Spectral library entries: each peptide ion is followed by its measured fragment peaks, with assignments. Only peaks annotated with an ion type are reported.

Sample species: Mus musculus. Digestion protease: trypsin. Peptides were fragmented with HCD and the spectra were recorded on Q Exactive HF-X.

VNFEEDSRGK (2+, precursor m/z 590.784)
84.081; 57 (immonium K-17) | 88.039; 5 (immonium D) | 120.080; 9 (immonium F) | 129.102; 100 (y(1)-18) | 130.087; 10 (y(1)-17)
147.113; 23 (y(1)) | 186.124; 19 (a(2)) | 197.092; 10 (b(2)-17) | 214.119; 37 (b(2)) | 361.187; 5 (b(3))
447.268; 13 (y(4)) | 484.227; 15 (y(8)^2) | 541.247; 16 (y(9)^2) | 562.295; 10 (y(5)) | 582.269; 8 (precursor-17^2)
673.320; 5 (y(6)-18) | 691.334; 18 (y(6)) | 820.377; 20 (y(7)) | 967.449; 17 (y(8))
Estimated confidence: high, 99%

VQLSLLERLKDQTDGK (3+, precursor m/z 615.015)
129.102; 36 (y(1)-18) | 130.087; 15 (y(1)-17) | 147.113; 23 (y(1)) | 200.140; 7 (a(2)) | 204.134; 20 (y(2))
211.106; 15 (b(2)-17) | 228.134; 41 (b(2)) | 319.161; 6 (y(3)) | 548.266; 10 (y(5)) | 651.853; 6 (y(11)^2)
663.300; 10 (y(6)) | 708.397; 8 (y(12)^2) | 743.406; 6 (y(13)-17^2) | 751.912; 44 (y(13)^2) | 799.448; 16 (y(14)-18^2)
808.453; 100 (y(14)^2) | 863.969; 19 (y(15)-17^2) | 872.483; 17 (y(15)^2)
Estimated confidence: high, 99%

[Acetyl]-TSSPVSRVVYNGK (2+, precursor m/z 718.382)
129.102; 59 (y(1)-18) | 130.086; 23 (y(1)-17) | 136.076; 85 (immonium Y) | 144.066; 15 (b(1)) | 147.113; 25 (y(1))
186.123; 15 (y(2)-18) | 204.134; 56 (y(2)) | 213.086; 39 (b(2)-18) | 300.120; 38 (b(3)-18) | 318.178; 35 (y(3))
464.215; 15 (y(4)-17) | 481.237; 39 (y(4)) | 551.308; 17 (y(10)-17^2) | 559.820; 53 (y(10)^2) | 603.336; 12 (y(11)^2)
603.838; 12 (y(11)^2+i) | 646.851; 31 (y(12)^2) | 709.367; 64 (precursor-18^2) | 922.506; 14 (y(8)) | 955.514; 60 (b(9))
1101.598; 24 (y(10)-17) | 1118.616; 100 (y(10)) | 1232.629; 27 (b(11)) | 1289.639; 12 (b(12)) | 1290.647; 12 (b(12)+i)
Estimated confidence: high, 99%

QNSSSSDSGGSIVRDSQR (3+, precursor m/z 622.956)
175.118; 9 (y(1)) | 225.098; 13 (b(2)-18) | 226.081; 25 (b(2)-17) | 243.108; 10 (b(2)) | 313.113; 16 (b(3)-17)
390.208; 23 (y(3)) | 537.786; 14 (y(10)^2) | 581.301; 76 (y(11)^2) | 616.950; 100 (precursor-18^3) | 638.815; 37 (y(12)^2)
673.323; 5 (y(13)-18^2) | 682.330; 69 (y(13)^2) | 716.838; 9 (y(14)-18^2) | 717.345; 9 (y(14)-18^2+i) | 725.846; 86 (y(14)^2)
730.323; 5 (b(15)-18^2) | 743.375; 9 (y(6)-17) | 760.357; 7 (y(15)-18^2) | 769.362; 56 (y(15)^2) | 804.372; 7 (y(16)-17^2)
812.878; 72 (y(16)^2) | 861.390; 6 (y(17)-17^2) | 869.900; 18 (y(17)^2)
Estimated confidence: high, 99%

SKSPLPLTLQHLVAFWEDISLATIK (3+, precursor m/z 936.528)
198.124; 21 (b(2)-18) | 211.144; 18 (internal PL) | 216.134; 100 (b(2)) | 280.166; 10 (internal SPL-18) | 285.156; 25 (b(3)-18)
294.181; 8 (internal PLT-18) | 298.176; 14 (internal SPL) | 303.166; 58 (b(3)) | 312.192; 9 (internal PLT) | 361.245; 16 (y(3))
432.281; 22 (y(4)) | 495.293; 8 (b(5)-18) | 513.304; 17 (b(5)) | 545.370; 11 (y(5)) | 553.334; 16 (internal PLTLQ)
601.848; 17 (b(11)^2) | 632.398; 29 (y(6)) | 658.390; 16 (b(12)^2) | 690.394; 18 (internal PLTLQH) | 707.923; 12 (b(13)^2)
743.444; 13 (b(14)^2) | 745.484; 21 (y(7)) | 816.981; 11 (b(15)^2) | 860.510; 24 (y(8)) | 871.981; 8 (y(15)^2)
989.553; 37 (y(9)) | 1065.635; 14 (b(10)) | 1139.143; 8 (y(20)-18^2) | 1148.150; 68 (y(20)^2) | 1175.634; 56 (y(10))
1184.673; 24 (b(11)-18) | 1204.693; 10 (y(21)^2) | 1253.215; 37 (y(22)^2) | 1287.719; 8 (y(23)-18^2) | 1296.729; 35 (y(23)^2)
1322.703; 44 (y(11)) | 1393.739; 67 (y(12)) | 1492.804; 53 (y(13)) | 1605.886; 21 (y(14)) | 1742.955; 19 (y(15))
Estimated confidence: high, 99%